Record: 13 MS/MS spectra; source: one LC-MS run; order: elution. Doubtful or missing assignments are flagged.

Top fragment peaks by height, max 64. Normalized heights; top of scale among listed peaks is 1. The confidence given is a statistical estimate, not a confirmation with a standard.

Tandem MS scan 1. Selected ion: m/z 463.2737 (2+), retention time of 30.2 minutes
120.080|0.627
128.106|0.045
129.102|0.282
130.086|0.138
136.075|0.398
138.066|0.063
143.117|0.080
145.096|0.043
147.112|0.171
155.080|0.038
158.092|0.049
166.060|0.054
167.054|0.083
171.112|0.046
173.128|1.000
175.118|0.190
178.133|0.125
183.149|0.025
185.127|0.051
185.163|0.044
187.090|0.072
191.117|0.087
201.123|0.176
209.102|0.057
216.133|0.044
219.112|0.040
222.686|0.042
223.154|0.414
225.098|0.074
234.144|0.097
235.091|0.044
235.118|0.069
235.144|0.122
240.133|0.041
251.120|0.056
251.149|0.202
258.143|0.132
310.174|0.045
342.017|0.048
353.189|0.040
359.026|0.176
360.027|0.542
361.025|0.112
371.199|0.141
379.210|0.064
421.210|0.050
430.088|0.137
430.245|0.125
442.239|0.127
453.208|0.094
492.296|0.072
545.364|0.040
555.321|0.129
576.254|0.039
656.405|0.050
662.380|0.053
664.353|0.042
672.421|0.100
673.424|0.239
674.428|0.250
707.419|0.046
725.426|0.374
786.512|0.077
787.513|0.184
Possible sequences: {"SLGLLAHSK": 0.99}
What each peak is:
* 129.102 = y1-H2O
* 130.086 = y1-NH3
* 147.112 = y1
* 173.128 = a2
* 201.123 = b2
* 216.133 = y2-H2O
* 234.144 = y2
* 240.133 = b3-H2O
* 258.143 = b3
* 353.189 = y3-H2O
* 371.199 = y3
* 442.239 = y4
* 555.321 = y5
* 707.419 = y7-H2O
* 725.426 = y7

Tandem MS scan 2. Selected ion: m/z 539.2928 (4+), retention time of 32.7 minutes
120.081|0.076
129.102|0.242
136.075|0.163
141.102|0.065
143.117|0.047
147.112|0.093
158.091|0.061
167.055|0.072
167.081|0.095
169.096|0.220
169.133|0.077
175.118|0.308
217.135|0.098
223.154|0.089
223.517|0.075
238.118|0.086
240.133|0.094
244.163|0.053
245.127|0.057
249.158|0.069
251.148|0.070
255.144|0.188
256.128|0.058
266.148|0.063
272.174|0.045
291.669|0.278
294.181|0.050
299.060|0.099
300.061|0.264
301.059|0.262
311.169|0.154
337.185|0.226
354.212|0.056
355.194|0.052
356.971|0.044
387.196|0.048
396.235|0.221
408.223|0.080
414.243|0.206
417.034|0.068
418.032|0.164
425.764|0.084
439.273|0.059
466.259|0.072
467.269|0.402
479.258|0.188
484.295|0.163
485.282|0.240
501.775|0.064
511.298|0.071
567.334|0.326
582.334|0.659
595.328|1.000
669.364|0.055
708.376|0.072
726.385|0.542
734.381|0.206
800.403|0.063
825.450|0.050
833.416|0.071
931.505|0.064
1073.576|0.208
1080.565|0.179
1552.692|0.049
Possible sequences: {"RAPAAQPPAAAAPSAVGSPAAAPR picked at isotope +1": 0.99}
What each peak is:
* 141.102 = int AP-CO
* 158.091 = y1-NH3
* 169.096 = int AP
* 175.118 = y1
* 238.118 = int APS-H2O
* 240.133 = int APA
* 255.144 = y2-NH3
* 256.128 = int APS
* 266.148 = int PPA
* 272.174 = y2
* 291.669 = y6 2+
* 311.169 = int APAA
* 337.185 = int PPAA
* 355.194 = int PSAV
* 396.235 = b4
* 408.223 = int PPAAA
* 414.243 = y4
* 439.273 = a5
* 466.259 = b10 2+
* 467.269 = b5
* 479.258 = int PPAAAA
* 485.282 = y5
* 501.775 = b11 2+
* 567.334 = a6
* 582.334 = y6
* 595.328 = b6
* 669.364 = y7
* 708.376 = y8-H2O
* 726.385 = y8
* 734.381 = b17-NH3 2+
* 825.450 = y9
* 931.505 = b10
* 1073.576 = b12
* 1080.565 = y12

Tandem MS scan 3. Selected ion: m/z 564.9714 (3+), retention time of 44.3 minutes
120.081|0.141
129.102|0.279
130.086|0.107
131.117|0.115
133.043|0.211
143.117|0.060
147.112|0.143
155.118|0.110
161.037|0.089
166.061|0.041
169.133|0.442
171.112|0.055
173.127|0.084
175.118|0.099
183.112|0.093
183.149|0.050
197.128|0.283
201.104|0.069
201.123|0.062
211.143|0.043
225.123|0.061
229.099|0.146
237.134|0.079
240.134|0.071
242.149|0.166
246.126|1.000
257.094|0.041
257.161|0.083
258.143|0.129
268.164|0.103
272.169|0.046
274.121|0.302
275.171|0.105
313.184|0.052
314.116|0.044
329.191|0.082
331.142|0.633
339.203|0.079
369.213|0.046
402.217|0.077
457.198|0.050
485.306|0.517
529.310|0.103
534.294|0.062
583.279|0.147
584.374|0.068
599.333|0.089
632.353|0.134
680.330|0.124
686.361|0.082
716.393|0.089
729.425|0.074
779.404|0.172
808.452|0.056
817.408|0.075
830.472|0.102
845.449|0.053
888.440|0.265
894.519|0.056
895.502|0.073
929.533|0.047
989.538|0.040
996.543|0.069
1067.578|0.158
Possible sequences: {"C[Carbamidomethyl]LGVPVATSSHVPIQK": 0.99}
What each peak is:
* 129.102 = y1-H2O
* 130.086 = y1-NH3
* 133.043 = a1
* 143.117 = int LG-CO
* 147.112 = y1
* 169.133 = int VP-CO
* 171.112 = int LG
* 183.149 = int PI-CO
* 197.128 = int VP
* 211.143 = int PI
* 237.134 = int HV
* 242.149 = int IQ
* 246.126 = a2
* 257.161 = y2-H2O
* 258.143 = y2-NH3
* 268.164 = int PVA
* 274.121 = b2
* 275.171 = y2
* 331.142 = b3
* 339.203 = int PIQ
* 369.213 = int PVAT
* 485.306 = y4
* 534.294 = y10 2+
* 584.374 = y5
* 632.353 = y12 2+
* 895.502 = y8
* 996.543 = y9
* 1067.578 = y10

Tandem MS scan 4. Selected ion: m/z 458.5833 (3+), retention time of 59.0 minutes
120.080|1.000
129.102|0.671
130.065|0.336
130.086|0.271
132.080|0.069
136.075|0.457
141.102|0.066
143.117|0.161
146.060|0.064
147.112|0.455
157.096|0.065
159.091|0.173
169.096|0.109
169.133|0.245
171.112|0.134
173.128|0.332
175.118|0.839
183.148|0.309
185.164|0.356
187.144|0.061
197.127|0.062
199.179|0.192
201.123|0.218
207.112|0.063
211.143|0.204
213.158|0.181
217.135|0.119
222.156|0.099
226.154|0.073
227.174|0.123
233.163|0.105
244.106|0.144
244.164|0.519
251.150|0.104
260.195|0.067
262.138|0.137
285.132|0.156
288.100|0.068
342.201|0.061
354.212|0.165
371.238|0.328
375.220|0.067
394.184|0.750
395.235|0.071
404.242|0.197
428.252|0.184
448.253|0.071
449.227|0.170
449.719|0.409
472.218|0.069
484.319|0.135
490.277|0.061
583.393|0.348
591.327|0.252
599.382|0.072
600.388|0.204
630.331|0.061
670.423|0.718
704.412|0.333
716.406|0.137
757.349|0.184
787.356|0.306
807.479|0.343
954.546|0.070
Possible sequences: {"LSSMFHSVIPVR picked at isotope +1": 0.99}
What each peak is:
* 120.080 = imm F
* 173.128 = a2
* 175.118 = y1
* 201.123 = b2
* 354.212 = y3-NH3
* 371.238 = y3
* 395.235 = y7-H2O 2+
* 404.242 = y7 2+
* 484.319 = y4
* 583.393 = y5
* 630.331 = y11 2+
* 670.423 = y6
* 807.479 = y7
* 954.546 = y8

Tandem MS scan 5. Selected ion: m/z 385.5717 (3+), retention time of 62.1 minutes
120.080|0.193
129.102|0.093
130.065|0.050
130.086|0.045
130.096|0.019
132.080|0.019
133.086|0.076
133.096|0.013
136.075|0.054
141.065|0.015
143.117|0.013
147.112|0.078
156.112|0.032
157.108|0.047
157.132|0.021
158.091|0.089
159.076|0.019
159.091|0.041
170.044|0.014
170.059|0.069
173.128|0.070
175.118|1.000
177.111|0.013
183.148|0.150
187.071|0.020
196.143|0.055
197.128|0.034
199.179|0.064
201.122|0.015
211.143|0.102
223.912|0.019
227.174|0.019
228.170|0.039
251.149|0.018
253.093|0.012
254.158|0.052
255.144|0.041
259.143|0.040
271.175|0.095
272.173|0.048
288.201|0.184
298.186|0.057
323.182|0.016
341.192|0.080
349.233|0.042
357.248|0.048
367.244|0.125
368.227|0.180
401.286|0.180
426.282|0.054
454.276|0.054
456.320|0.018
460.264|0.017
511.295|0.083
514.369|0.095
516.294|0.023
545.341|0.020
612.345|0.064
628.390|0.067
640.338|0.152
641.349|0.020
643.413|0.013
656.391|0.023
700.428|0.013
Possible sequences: {"RPSLGELLLR picked at isotope +1": 0.99}
What each peak is:
* 157.108 = y1-H2O
* 158.091 = y1-NH3
* 159.076 = int GE-CO
* 173.128 = int SL-CO
* 175.118 = y1
* 187.071 = int GE
* 199.179 = int LL-CO
* 201.122 = int SL
* 227.174 = int LL
* 254.158 = b2
* 271.175 = y2-NH3
* 288.201 = y2
* 323.182 = b3-H2O
* 341.192 = b3
* 401.286 = y3
* 426.282 = a4
* 454.276 = b4
* 511.295 = b5
* 514.369 = y4
* 612.345 = a6
* 640.338 = b6
* 643.413 = y5
* 700.428 = y6

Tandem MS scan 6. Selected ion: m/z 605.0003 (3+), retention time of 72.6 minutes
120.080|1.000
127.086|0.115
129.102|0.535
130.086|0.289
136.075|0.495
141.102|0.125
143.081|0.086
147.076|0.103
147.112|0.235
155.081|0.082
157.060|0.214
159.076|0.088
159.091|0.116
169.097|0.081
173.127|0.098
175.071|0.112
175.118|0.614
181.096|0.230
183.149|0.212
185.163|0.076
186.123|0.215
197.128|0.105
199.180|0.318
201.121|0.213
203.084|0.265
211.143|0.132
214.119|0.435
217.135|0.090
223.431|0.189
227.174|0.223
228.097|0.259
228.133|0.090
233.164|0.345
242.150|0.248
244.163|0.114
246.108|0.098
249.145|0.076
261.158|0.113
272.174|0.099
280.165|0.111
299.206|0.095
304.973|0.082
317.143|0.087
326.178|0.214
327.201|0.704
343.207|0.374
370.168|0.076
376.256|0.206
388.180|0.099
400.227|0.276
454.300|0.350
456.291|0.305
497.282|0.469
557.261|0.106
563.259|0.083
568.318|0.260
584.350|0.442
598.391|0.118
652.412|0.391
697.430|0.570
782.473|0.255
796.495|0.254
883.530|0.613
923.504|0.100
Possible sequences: {"SSAAALSNNLSVLQLPAR picked at isotope +1": 0.98}
What each peak is:
* 147.076 = a2
* 157.060 = b2-H2O
* 175.071 = b2
* 175.118 = y1
* 214.119 = int AAA
* 228.097 = b3-H2O
* 246.108 = b3
* 317.143 = b4
* 326.178 = y3-NH3
* 327.201 = int AAAL
* 343.207 = y3
* 370.168 = b5-H2O
* 388.180 = b5
* 454.300 = int VLQL
* 456.291 = y4
* 584.350 = y5
* 697.430 = y6
* 796.495 = y7
* 883.530 = y8

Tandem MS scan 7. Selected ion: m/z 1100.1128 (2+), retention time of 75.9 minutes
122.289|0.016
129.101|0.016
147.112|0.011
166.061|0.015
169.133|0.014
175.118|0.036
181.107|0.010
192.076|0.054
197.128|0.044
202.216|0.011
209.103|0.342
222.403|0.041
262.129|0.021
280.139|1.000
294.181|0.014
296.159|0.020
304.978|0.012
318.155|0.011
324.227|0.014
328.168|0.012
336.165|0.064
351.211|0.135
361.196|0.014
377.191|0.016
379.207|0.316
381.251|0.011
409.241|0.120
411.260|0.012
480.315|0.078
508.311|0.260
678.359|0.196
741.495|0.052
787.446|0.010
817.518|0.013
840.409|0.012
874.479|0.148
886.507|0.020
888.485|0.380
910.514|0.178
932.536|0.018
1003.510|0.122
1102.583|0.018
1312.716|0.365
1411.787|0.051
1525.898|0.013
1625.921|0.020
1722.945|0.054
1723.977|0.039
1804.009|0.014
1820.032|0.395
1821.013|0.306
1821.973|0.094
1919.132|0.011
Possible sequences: {"AHAVPPTLVPLVN[Deamidated]GSAALGLSGR picked at isotope +1": 0.70, "something unlisted": 0.30}
What each peak is:
* 169.133 = int VP-CO
* 175.118 = y1
* 181.107 = a2
* 197.128 = int VP
* 209.103 = b2
* 262.129 = b3-H2O
* 280.139 = b3
* 294.181 = int VPP
* 296.159 = int PPT
* 351.211 = a4
* 361.196 = b4-H2O
* 379.207 = b4
* 409.241 = int PPTL
* 411.260 = int PTLV
* 508.311 = int PPTLV
* 787.446 = b8
* 886.507 = b9
* 888.485 = y10
* 910.514 = y19 2+
* 1003.510 = y11
* 1102.583 = y12
* 1312.716 = y14
* 1411.787 = y15
* 1625.921 = y17
* 1820.032 = y19

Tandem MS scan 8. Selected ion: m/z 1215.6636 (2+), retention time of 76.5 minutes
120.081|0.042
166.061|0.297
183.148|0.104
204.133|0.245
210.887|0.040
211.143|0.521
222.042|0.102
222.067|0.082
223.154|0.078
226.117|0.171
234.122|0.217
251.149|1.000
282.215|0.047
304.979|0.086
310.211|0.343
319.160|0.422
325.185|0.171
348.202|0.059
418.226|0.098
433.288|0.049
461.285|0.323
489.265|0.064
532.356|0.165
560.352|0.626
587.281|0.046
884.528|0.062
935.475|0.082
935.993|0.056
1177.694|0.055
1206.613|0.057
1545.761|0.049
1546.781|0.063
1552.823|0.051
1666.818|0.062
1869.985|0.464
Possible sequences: {"IHPLVPQVSGPVTAAMATGLAVN[Deamidated]GK picked at isotope +1": 0.90}
What each peak is:
* 183.148 = int PL-CO
* 204.133 = y2
* 211.143 = int PL
* 223.154 = a2
* 226.117 = int PQ
* 251.149 = b2
* 310.211 = int PLV
* 319.160 = y3
* 325.185 = int VPQ
* 348.202 = b3
* 418.226 = y4
* 433.288 = a4
* 461.285 = b4
* 489.265 = y5
* 532.356 = a5
* 560.352 = b5
* 884.528 = b8

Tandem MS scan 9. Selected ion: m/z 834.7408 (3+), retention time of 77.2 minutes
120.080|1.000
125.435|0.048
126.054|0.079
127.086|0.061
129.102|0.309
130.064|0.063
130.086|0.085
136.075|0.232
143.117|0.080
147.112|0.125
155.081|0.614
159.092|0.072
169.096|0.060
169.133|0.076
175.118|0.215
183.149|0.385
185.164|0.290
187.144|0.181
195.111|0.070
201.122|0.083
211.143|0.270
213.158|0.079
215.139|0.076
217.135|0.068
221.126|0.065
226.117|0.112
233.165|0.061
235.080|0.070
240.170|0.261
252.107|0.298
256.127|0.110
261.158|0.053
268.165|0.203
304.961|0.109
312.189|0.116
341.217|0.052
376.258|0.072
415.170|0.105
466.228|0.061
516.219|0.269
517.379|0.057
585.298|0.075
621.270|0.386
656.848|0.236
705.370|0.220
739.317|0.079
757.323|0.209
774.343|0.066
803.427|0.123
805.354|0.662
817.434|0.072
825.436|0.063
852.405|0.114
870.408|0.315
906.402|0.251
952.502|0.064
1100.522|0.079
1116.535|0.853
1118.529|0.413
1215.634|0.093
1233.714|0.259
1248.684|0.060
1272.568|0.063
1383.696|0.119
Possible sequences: {"NHYTPGSIFTPGLPLTPSPMMDK picked at isotope +1": 0.99}
What each peak is:
* 120.080 = imm F
* 127.086 = int PG-CO
* 129.102 = y1-H2O
* 130.086 = y1-NH3
* 136.075 = imm Y
* 147.112 = y1
* 155.081 = int PG
* 183.149 = int LP-CO
* 187.144 = int LT-CO
* 201.122 = int SI
* 211.143 = int LP
* 215.139 = int LT
* 233.165 = int IF-CO
* 235.080 = b2-NH3
* 252.107 = b2
* 256.127 = int TPG
* 261.158 = int IF
* 268.165 = int PGL
* 312.189 = int PLT
* 415.170 = b3
* 516.219 = b4
* 621.270 = y5
* 739.317 = b7-H2O
* 757.323 = b7
* 805.354 = y7
* 852.405 = b8-H2O
* 870.408 = b8
* 906.402 = y8
* 1100.522 = b10-H2O
* 1116.535 = y10
* 1118.529 = b10
* 1383.696 = y13

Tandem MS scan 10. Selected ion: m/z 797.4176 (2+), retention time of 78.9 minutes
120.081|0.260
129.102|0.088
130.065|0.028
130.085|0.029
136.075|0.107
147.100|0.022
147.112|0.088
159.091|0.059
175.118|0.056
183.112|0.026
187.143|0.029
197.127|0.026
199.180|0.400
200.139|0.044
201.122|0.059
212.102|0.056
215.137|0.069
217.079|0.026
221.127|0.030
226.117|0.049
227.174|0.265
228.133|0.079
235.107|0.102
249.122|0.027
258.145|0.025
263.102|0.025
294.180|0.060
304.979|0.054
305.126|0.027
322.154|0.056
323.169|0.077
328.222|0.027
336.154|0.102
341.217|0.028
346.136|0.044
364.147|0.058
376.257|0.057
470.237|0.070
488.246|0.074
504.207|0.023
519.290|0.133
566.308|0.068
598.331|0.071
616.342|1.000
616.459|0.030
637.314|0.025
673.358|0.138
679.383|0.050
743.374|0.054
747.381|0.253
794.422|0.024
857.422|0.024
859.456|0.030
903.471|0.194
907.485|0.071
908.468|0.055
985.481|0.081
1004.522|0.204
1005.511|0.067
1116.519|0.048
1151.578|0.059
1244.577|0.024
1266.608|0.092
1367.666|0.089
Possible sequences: {"ILTN[Deamidated]FTGVMPPQFK": 0.99}
What each peak is:
* 120.081 = imm F
* 129.102 = y1-H2O
* 130.085 = y1-NH3
* 147.112 = y1
* 187.143 = int LT-CO
* 197.127 = int LT-H2O
* 199.180 = a2
* 215.137 = int LT
* 217.079 = int TN[Deamidated]
* 221.127 = int FT-CO
* 226.117 = int PQ
* 227.174 = b2
* 235.107 = int N[Deamidated]F-CO
* 249.122 = int FT
* 258.145 = int TGV
* 263.102 = int N[Deamidated]F
* 294.180 = y2
* 323.169 = int PPQ
* 328.222 = b3
* 346.136 = int TN[Deamidated]F-H2O
* 364.147 = int TN[Deamidated]F
* 470.237 = int PPQF
* 519.290 = y4
* 616.342 = y5
* 673.358 = b6-H2O
* 747.381 = y6
* 903.471 = y8
* 1004.522 = y9
* 1151.578 = y10
* 1266.608 = y11
* 1367.666 = y12

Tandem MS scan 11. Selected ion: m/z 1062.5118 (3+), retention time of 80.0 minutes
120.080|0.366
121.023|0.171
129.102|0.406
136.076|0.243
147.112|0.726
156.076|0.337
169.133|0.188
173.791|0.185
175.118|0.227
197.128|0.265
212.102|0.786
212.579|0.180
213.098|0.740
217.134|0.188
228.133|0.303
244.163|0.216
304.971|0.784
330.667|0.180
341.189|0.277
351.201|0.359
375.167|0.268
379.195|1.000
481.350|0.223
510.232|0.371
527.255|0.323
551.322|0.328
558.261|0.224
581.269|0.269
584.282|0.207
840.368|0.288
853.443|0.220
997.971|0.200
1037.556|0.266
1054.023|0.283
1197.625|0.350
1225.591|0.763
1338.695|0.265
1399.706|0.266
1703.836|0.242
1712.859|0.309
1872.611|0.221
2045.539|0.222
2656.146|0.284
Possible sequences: {"VPAC[Carbamidomethyl]GVSSLNEMINPNYIGMGPFGQPLHGK picked at isotope +1": 0.90}
What each peak is:
* 120.080 = imm F
* 129.102 = y1-H2O
* 136.076 = imm Y
* 147.112 = y1
* 169.133 = a2
* 197.128 = b2
* 341.189 = y3
* 527.255 = int PFGQP
* 551.322 = y5
* 584.282 = b6
* 1037.556 = y10
* 1225.591 = y12
* 1338.695 = y13
* 1712.859 = y16

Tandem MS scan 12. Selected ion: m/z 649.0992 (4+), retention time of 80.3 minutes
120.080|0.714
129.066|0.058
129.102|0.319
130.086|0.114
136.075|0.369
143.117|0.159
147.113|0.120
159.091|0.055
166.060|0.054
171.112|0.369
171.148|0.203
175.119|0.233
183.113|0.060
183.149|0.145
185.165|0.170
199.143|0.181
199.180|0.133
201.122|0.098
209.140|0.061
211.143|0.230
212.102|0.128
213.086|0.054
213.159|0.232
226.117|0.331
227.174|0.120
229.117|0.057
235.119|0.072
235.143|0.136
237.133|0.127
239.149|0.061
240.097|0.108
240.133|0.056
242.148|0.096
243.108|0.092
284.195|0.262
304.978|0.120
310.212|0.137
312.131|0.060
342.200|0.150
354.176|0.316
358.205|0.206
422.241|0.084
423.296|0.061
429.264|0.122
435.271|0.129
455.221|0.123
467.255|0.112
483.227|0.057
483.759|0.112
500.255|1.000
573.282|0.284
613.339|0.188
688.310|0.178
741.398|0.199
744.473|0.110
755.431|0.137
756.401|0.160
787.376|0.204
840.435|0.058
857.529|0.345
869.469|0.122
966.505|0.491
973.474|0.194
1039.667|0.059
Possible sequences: {"VALVEFANNLNQSLIPQQIPNNR picked at isotope +1": 0.85, "something unlisted": 0.15}
What each peak is:
* 120.080 = imm F
* 143.117 = a2
* 171.112 = b2
* 175.119 = y1
* 284.195 = b3
* 342.200 = int LVE
* 354.176 = int PQQ
* 483.227 = y4-NH3
* 483.759 = y8 2+
* 500.255 = y4
* 613.339 = y5
* 741.398 = y6
* 869.469 = y7
* 966.505 = y8

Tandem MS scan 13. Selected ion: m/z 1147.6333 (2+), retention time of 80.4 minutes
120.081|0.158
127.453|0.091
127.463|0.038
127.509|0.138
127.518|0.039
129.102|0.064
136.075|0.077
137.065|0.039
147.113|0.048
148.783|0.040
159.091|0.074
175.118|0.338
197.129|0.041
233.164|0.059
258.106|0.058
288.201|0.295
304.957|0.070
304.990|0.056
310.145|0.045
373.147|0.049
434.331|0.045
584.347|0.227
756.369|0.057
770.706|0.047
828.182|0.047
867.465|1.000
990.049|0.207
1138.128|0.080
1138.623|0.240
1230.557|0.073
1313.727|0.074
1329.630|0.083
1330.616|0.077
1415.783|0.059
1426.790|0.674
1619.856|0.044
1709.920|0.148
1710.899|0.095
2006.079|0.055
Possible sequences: {"KGELRPADLPAIISTWQELR picked at isotope +1": 0.90}
What each peak is:
* 159.091 = imm W
* 175.118 = y1
* 258.106 = int QE
* 288.201 = y2
* 584.347 = b5
* 867.465 = b8
* 990.049 = y17 2+
* 1138.128 = parent-H2O 2+
* 1138.623 = parent-NH3 2+
* 1313.727 = y11
* 1426.790 = y12
* 1709.920 = y15
* 2006.079 = b18

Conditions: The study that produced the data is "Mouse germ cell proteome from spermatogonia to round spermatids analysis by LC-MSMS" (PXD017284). Organism of origin: Mus musculus. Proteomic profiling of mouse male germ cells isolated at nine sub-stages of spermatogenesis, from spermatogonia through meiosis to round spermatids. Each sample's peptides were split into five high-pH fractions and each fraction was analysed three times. Lysis in urea/thiourea/SDS buffer, DTT reduction, IAM alkylation, trypsin digestion; high-pH reversed-phase fractionation into five fractions; Ultimate 3000 nanoLC with Q Exactive HF data-dependent MS/MS. The peptides result from digestion with trypsin. Which instrument and fragmentation? Q Exactive HF and HCD.